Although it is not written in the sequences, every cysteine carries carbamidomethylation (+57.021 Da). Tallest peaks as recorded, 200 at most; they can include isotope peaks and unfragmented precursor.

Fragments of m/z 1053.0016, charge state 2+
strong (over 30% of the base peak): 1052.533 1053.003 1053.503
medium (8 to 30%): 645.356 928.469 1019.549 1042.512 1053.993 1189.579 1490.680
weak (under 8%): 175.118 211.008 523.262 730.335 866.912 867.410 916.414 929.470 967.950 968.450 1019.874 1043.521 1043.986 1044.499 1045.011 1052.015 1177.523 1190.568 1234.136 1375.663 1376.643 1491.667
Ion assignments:
1053.503  parent^2 iso1
1053.003  parent^2
928.469  y8
1042.512  y9
1490.680  y12
645.356  y5
1189.579  y10
1375.663  y11
929.470  y8 iso1
1043.986  parent-H2O^2
867.410  y15^2 iso1
730.335  b8
866.912  y15^2
1043.521  y9 iso1
175.118  y1
967.950  y17^2
1177.523  b11
968.450  y17^2 iso1
916.414  b9
Sequences that fit:
1. VASN[Deamidated]GGKDWFNPADVEIER [0.70]
2. VASN[Deamidated]GGKDWFNPADVELER [0.25]
These differ only by I and L, which have the same mass.
Observed mass: 2103.989 Da

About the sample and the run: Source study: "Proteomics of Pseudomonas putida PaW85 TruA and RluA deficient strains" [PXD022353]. Organism of origin: Pseudomonas putida KT2440. Conditions of this sample: strain: PaW85 (KT2440 isogenic); material: whole cells; genotype: wild type; medium: M9 glucose + casamino acids; time: mid-log phase. Digestion: trypsin. Spectra from LTQ Orbitrap XL.